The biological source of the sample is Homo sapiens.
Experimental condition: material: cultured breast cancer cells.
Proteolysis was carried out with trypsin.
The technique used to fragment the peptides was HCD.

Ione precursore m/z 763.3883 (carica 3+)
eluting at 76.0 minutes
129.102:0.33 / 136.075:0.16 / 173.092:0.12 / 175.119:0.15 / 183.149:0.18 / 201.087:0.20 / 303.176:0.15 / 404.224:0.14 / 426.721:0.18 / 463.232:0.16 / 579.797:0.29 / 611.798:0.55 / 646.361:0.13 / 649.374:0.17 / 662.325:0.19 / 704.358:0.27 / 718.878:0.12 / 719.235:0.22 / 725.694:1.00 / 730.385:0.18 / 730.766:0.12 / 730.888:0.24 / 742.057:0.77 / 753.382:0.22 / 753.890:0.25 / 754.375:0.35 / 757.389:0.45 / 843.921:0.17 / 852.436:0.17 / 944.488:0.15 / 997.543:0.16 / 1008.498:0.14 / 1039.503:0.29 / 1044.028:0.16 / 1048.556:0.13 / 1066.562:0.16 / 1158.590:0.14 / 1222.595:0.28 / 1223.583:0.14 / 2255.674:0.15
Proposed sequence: LPNFGSHVLTPAEM(+15.99)EAFKQR [90%]
Modifications: oxidation on M14
Theoretical neutral mass: 2287.1419 Da
Share of listed intensity explained: 59%
Source protein: GTPase-activating protein and VPS9 domain-containing protein 1 (GAPVD1, Q14C86)
Location: 871-890
Species: Homo sapiens
Precursor neutral mass: 2287.143 Da
Annotation: 175.119 (y1), 303.176 (y2), 649.374 (y5), 463.232 (y7++), 1222.595 (y10), 611.798 (y10++), 662.325 (y11++), 1039.503 (y18++), 725.694 (y19+++), 753.382 (b7), 852.436 (b8), 426.721 (b8++), 1066.562 (b10), 1158.590 (y10-CH4SO), 579.797 (y10-CH4SO++), 1048.556 (b10-H2O), 183.149 (a2), 742.057 (precursor-CH4SO+++), 757.389 (precursor-H2O+++)